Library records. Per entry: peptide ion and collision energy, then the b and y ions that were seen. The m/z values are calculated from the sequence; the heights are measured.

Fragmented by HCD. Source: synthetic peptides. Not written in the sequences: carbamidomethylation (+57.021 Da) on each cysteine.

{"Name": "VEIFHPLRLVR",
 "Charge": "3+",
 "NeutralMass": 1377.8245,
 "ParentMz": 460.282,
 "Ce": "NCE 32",
 "ions": [[1105.652, 1, "b9"], [1037.637, 1, "y8"], [890.568, 1, "y7"], [753.509, 10, "y6"], [656.457, 1, "y5"], [640.385, 71, "y10++"], [626.330, 1, "b5"], [575.864, 100, "y9++"], [553.329, 1, "b9++"], [543.373, 1, "y4"], [519.322, 53, "y8++"], [445.788, 30, "y7++"], [387.271, 2, "y3"], [377.258, 25, "y6++"], [342.202, 2, "b3"], [328.732, 1, "y5++"], [274.187, 1, "y2"], [272.190, 1, "y4++"], [229.118, 28, "b2"], [175.119, 16, "y1"]]}

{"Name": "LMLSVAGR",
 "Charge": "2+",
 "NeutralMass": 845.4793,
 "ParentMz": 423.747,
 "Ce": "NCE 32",
 "ions": [[733.403, 23, "y7"], [602.362, 100, "y6"], [489.278, 59, "y5"], [402.246, 14, "y4"], [358.216, 1, "b3"], [303.178, 11, "y3"], [245.132, 26, "b2"], [232.140, 3, "y2"], [201.627, 1, "y4++"], [175.119, 12, "y1"]]}

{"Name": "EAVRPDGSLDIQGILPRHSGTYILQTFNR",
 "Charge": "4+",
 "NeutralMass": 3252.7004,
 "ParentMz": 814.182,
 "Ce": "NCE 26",
 "ions": [[1153.585, 20, "b11"], [1054.568, 14, "y8"], [1051.069, 54, "y18++"], [1040.501, 84, "b10"], [987.039, 100, "y17++"], [958.529, 25, "y16++"], [925.474, 17, "b9"], [901.987, 34, "y15++"], [891.505, 17, "y7"], [863.798, 18, "b24+++"], [845.445, 62, "y14++"], [826.103, 28, "b23+++"], [812.390, 13, "b8"], [788.408, 44, "b22+++"], [782.920, 9, "b15++"], [778.421, 68, "y6"], [738.743, 12, "y19+++"], [734.054, 18, "b21+++"], [701.048, 16, "y18+++"], [669.836, 29, "b13++"], [668.336, 11, "b6"], [665.337, 52, "y5"], [658.362, 7, "y17+++"], [641.325, 15, "b12++"], [577.296, 8, "b11++"], [537.278, 30, "y4"], [520.754, 40, "b10++"], [436.230, 10, "y3"], [389.714, 11, "y6++"], [300.155, 6, "b3"], [277.158, 6, "b5++"], [201.087, 10, "b2"], [175.119, 28, "y1"]]}

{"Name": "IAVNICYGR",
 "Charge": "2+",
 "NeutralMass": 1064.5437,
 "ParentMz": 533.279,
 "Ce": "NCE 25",
 "ions": [[952.467, 35, "y8"], [881.430, 86, "y7"], [834.418, 1, "b7"], [782.361, 100, "y6"], [671.354, 2, "b6"], [668.318, 41, "y5"], [555.234, 74, "y4"], [511.324, 8, "b5"], [476.737, 6, "y8++"], [441.219, 41, "y7++"], [398.240, 17, "b4"], [395.204, 15, "y3"], [391.684, 7, "y6++"], [334.663, 3, "y5++"], [284.197, 18, "b3"], [278.121, 1, "y4++"], [232.140, 7, "y2"], [185.128, 82, "b2"], [175.119, 3, "y1"]]}

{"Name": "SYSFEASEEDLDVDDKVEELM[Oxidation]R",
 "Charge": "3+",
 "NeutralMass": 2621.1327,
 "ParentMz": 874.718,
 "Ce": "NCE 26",
 "ions": [[1364.636, 7, "y11"], [1249.609, 7, "y10"], [1186.526, 94, "y20++"], [1150.541, 7, "y9"], [1143.010, 39, "y19++"], [1069.476, 69, "y18++"], [1035.514, 6, "y8"], [1004.954, 100, "y17++"], [969.436, 84, "y16++"], [925.920, 26, "y15++"], [920.487, 8, "y7"], [861.399, 27, "y14++"], [796.877, 12, "y13++"], [792.392, 8, "y6"], [739.364, 8, "y12++"], [693.324, 9, "y5"], [685.283, 5, "b6"], [682.822, 4, "y11++"], [625.308, 5, "y10++"], [614.246, 6, "b5"], [575.774, 4, "y9++"], [564.281, 6, "y4"], [435.238, 4, "y3"], [338.135, 31, "b3"], [251.103, 48, "b2"], [175.119, 4, "y1"]]}

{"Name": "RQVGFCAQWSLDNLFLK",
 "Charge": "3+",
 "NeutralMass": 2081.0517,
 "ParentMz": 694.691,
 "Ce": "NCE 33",
 "ions": [[1334.710, 3, "y11"], [1263.673, 3, "y10"], [1135.615, 52, "y9"], [1133.531, 3, "b9"], [949.535, 96, "y8"], [947.452, 100, "b8"], [862.503, 42, "y7"], [838.404, 2, "b14++"], [821.408, 3, "y13++"], [819.393, 51, "b7"], [749.419, 38, "y6"], [748.356, 47, "b6"], [634.392, 25, "y5"], [610.785, 3, "b10++"], [588.325, 54, "b5"], [567.269, 19, "b9++"], [520.349, 7, "y4"], [474.229, 2, "b8++"], [441.257, 23, "b4"], [410.200, 10, "b7++"], [407.265, 26, "y3"], [384.235, 16, "b3"], [374.682, 9, "b6++"], [294.666, 8, "b5++"], [285.167, 6, "b2"], [260.197, 19, "y2"], [221.132, 2, "b4++"], [147.113, 17, "y1"]]}

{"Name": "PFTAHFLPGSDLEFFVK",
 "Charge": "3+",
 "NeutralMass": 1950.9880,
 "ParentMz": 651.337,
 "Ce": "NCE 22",
 "ions": [[1138.578, 31, "y10"], [1041.525, 5, "y9"], [984.504, 1, "y8"], [927.975, 4, "y16++"], [897.472, 2, "y7"], [854.441, 8, "y15++"], [814.425, 39, "b7"], [803.917, 1, "y14++"], [782.445, 4, "y6"], [780.380, 3, "b14++"], [768.398, 1, "y13++"], [706.846, 5, "b13++"], [701.341, 11, "b6"], [669.361, 6, "y5"], [642.325, 6, "b12++"], [626.335, 8, "y11++"], [585.783, 7, "b11++"], [569.793, 100, "y10++"], [554.272, 14, "b5"], [540.318, 3, "y4"], [528.269, 4, "b10++"], [492.755, 1, "y8++"], [484.753, 4, "b9++"], [456.242, 4, "b8++"], [449.239, 1, "y7++"], [407.716, 63, "b7++"], [393.250, 1, "y3"], [391.726, 1, "y6++"], [351.174, 34, "b6++"], [346.176, 1, "b3"], [277.640, 3, "b5++"], [246.181, 1, "y2"], [147.113, 3, "y1"]]}

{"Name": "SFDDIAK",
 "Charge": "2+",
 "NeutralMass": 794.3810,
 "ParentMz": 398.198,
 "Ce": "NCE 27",
 "ions": [[708.356, 14, "y6"], [649.283, 1, "b6"], [578.246, 1, "b5"], [561.288, 100, "y5"], [465.162, 2, "b4"], [446.261, 14, "y4"], [354.682, 9, "y6++"], [350.135, 2, "b3"], [331.234, 16, "y3"], [235.108, 20, "b2"], [218.150, 32, "y2"], [147.113, 13, "y1"]]}

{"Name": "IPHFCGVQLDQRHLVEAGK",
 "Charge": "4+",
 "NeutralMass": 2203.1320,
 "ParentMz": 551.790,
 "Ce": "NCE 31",
 "ions": [[928.975, 23, "y16++"], [855.441, 11, "y15++"], [811.392, 26, "b7"], [794.894, 12, "b13++"], [775.426, 17, "y14++"], [712.324, 41, "b6"], [697.690, 51, "y18+++"], [697.381, 100, "y12++"], [665.339, 69, "y17+++"], [633.352, 93, "y11++"], [619.653, 13, "y16+++"], [576.810, 54, "y10++"], [570.630, 8, "y15+++"], [530.265, 9, "b13+++"], [519.296, 70, "y9++"], [503.282, 16, "y5"], [470.229, 8, "b8++"], [465.256, 12, "y12+++"], [422.570, 9, "y11+++"], [404.214, 17, "y4"], [348.203, 7, "b3"], [346.533, 23, "y9+++"], [275.171, 27, "y3"], [211.144, 32, "b2"], [204.134, 18, "y2"], [147.113, 31, "y1"]]}

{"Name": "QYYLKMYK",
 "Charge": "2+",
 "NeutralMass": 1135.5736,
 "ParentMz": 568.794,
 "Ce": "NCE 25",
 "ions": [[1008.522, 17, "y7"], [990.475, 15, "b7"], [845.459, 100, "y6"], [827.412, 7, "b6"], [696.372, 1, "b5"], [682.396, 42, "y5"], [568.277, 93, "b4"], [504.765, 15, "y7++"], [495.741, 8, "b7++"], [455.193, 15, "b3"], [441.217, 38, "y3"], [423.233, 21, "y6++"], [341.701, 1, "y5++"], [310.176, 29, "y2"], [292.129, 31, "b2"], [147.113, 34, "y1"]]}

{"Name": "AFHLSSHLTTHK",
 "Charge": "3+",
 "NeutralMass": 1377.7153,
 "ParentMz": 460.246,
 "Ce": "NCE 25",
 "ions": [[1095.558, 2, "b10"], [1023.558, 2, "y9"], [910.474, 9, "y8"], [780.379, 8, "b7"], [736.410, 2, "y6"], [654.346, 5, "y11++"], [643.320, 2, "b6"], [616.812, 12, "b11++"], [599.351, 26, "y5"], [580.812, 100, "y10++"], [556.288, 4, "b5"], [548.283, 1, "b10++"], [512.283, 56, "y9++"], [497.759, 5, "b9++"], [486.267, 29, "y4"], [469.256, 8, "b4"], [455.741, 20, "y8++"], [447.235, 14, "b8++"], [412.225, 6, "y7++"], [390.693, 40, "b7++"], [385.219, 2, "y3"], [368.709, 6, "y6++"], [356.172, 29, "b3"], [300.179, 4, "y5++"], [284.172, 5, "y2"], [219.113, 14, "b2"], [147.113, 15, "y1"]]}

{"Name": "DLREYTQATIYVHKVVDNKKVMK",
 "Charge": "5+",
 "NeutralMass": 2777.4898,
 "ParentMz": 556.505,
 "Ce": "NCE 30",
 "ions": [[961.550, 13, "y8"], [906.432, 14, "b7"], [850.998, 32, "y14++"], [794.456, 100, "y13++"], [778.373, 33, "b6"], [712.924, 51, "y12++"], [677.325, 81, "b5"], [663.390, 52, "y11++"], [625.029, 78, "y16+++"], [601.350, 66, "y15+++"], [567.668, 50, "y14+++"], [529.973, 42, "y13+++"], [514.262, 25, "b4"], [505.317, 8, "y4"], [489.238, 12, "b8++"], [481.279, 9, "y8++"], [453.719, 13, "b7++"], [389.690, 34, "b6++"], [385.219, 11, "b3"], [377.222, 11, "y3"], [374.231, 27, "y6++"], [278.153, 16, "y2"], [229.118, 30, "b2"], [147.113, 71, "y1"]]}

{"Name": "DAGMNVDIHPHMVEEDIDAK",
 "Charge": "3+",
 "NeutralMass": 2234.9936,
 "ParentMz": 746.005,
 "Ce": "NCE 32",
 "ions": [[1648.764, 2, "y14"], [1533.737, 1, "y13"], [1420.653, 5, "y12"], [1417.635, 1, "b13"], [1318.567, 1, "b12"], [1283.594, 73, "y11"], [1187.526, 6, "b11"], [1186.541, 15, "y10"], [1050.467, 6, "b10"], [1049.482, 19, "y9"], [1025.472, 25, "y18++"], [996.961, 9, "y17++"], [953.415, 2, "b9"], [952.419, 4, "b17++"], [931.441, 46, "y16++"], [918.441, 13, "y8"], [895.877, 3, "b16++"], [874.420, 24, "y15++"], [824.885, 38, "y14++"], [819.373, 13, "y7"], [816.356, 2, "b8"], [767.372, 25, "y13++"], [710.830, 16, "y12++"], [709.321, 5, "b13++"], [703.272, 2, "b7"], [690.330, 7, "y6"], [642.300, 30, "y11++"], [594.267, 9, "b11++"], [593.774, 10, "y10++"], [588.245, 5, "b6"], [561.288, 8, "y5"], [489.176, 4, "b5"], [446.261, 21, "y4"], [375.133, 7, "b4"], [333.177, 21, "y3"], [244.093, 100, "b3"], [218.150, 62, "y2"], [187.071, 56, "b2"], [147.113, 17, "y1"]]}